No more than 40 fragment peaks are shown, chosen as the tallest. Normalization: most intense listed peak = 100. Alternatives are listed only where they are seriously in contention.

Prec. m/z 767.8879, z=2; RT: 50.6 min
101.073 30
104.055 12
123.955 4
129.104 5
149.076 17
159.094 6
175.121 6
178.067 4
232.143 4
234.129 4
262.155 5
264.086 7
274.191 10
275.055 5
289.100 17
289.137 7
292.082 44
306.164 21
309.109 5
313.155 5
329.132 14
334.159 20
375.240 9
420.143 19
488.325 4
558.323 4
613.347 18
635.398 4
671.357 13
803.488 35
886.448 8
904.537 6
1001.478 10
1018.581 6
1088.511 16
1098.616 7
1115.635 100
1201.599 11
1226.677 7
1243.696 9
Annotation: immonium Q = 101.073; immonium M = 104.055; y1 = 175.121; y2 = 262.155; a2 = 264.086; int. C(+57.02)Q = 289.100; b2 = 292.082; int. PNT = 313.155; y3 = 375.240; b3 = 420.143; y4 = 488.325; y10 2+ = 558.323; y11-H2O 2+ = 613.347; y5 = 635.398; y7 = 803.488; y8 = 904.537; y9 = 1018.581; y10-NH3 = 1098.616; y10 = 1115.635; y11-NH3 = 1226.677; y11 = 1243.696
Call: MC(+57.02)QPNTPAFILSR
Chance of being right: 99%
Molecular formula: C66H107N19O19S2
Matched intensity: 66%
Bonds covered: 10 of 12
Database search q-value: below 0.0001
Protein match: HPr kinase/phosphorylase (hprK, A0AAW8RBD6)
Residues: 79-91
Residues whose order the peaks leave open: M1-C2, P7-A8

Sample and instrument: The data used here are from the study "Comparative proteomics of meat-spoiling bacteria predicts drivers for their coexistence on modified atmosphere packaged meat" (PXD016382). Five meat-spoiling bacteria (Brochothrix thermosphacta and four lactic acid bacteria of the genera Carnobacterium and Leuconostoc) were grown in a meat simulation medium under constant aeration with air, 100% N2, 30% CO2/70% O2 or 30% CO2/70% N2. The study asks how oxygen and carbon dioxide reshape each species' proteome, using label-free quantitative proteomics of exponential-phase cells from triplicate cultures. The sample: material: bacterial cells; medium: meat simulation medium; time: exponential growth phase. The protease here was trypsin. Recorded with HCD fragmentation (instrument: Q Exactive HF-X).